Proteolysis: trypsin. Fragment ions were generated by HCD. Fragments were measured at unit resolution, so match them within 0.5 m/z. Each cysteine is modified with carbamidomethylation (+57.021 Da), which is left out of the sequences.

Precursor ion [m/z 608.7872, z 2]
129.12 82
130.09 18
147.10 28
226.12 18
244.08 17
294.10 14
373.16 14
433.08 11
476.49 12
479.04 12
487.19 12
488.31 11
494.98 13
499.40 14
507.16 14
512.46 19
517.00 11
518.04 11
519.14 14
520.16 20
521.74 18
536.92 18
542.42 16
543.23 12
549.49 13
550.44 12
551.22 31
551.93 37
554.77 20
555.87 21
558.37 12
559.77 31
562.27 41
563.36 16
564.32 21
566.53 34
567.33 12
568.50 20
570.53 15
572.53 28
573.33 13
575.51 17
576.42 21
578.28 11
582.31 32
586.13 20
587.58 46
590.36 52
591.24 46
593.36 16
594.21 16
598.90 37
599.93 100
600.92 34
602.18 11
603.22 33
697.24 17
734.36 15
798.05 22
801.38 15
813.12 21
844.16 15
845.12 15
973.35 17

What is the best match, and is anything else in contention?
DKEFDKCFK, confident, 99%

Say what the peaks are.
y1-H2O = 129.12 | y1 = 147.10 | b2-H2O = 226.12 | b2 = 244.08 | y2 = 294.10 | b3 = 373.16 | y7++ = 487.19 | b4 = 520.16 | y8++ = 551.22 | y4 = 582.31 | prec-H2O++ = 599.93 | y5 = 697.24 | y7 = 973.35

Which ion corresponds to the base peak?
m/z 599.93: prec-H2O++, the whole peptide after loss of water.

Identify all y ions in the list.
y1, y2, y4, y5, y7 and y8.

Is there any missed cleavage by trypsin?
Missed sites: 2, after K2 and K6.